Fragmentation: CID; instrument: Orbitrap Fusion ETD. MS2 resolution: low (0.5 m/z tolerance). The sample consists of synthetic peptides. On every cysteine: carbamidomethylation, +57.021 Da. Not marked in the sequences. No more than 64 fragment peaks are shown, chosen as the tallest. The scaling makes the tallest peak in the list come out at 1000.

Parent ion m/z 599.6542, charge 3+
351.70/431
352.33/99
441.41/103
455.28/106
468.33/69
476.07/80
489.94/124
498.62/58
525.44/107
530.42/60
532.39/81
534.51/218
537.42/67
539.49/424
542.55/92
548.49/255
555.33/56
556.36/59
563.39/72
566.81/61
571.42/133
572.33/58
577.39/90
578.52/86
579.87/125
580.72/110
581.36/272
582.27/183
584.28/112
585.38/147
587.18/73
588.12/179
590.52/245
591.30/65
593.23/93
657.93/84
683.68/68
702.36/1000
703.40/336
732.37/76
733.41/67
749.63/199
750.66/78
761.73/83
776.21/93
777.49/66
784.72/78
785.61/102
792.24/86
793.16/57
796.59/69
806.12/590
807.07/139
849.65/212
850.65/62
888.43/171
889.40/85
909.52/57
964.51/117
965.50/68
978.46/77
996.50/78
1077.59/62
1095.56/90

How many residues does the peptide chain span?
16 residues in total.

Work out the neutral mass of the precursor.
The expression (m/z − 1.00728) × 3 evaluates to 1795.941 Da.

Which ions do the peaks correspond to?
{"702.36": "y6", "351.70": "y6²⁺", "888.43": "y8", "749.63": "y13²⁺", "806.12": "y14²⁺", "849.65": "y15²⁺", "796.59": "b7", "909.52": "b8", "455.28": "b8²⁺", "996.50": "b9", "1095.56": "b10", "548.49": "b10²⁺", "761.73": "b14²⁺", "489.94": "b9-H2O²⁺", "1077.59": "b10-H2O", "539.49": "b10-H2O²⁺", "703.40": "y6 iso1", "889.40": "y8 iso1"}

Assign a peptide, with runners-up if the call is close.
VSLMDHLLSVPETVEK [high]

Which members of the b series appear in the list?
b7, b8, b9, b10 and b14.

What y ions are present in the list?
y6, y8, y13, y14 and y15.

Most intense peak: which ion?
m/z 702.36 is labelled y6, which refers to the last 6 residues (PETVEK), charge 1+.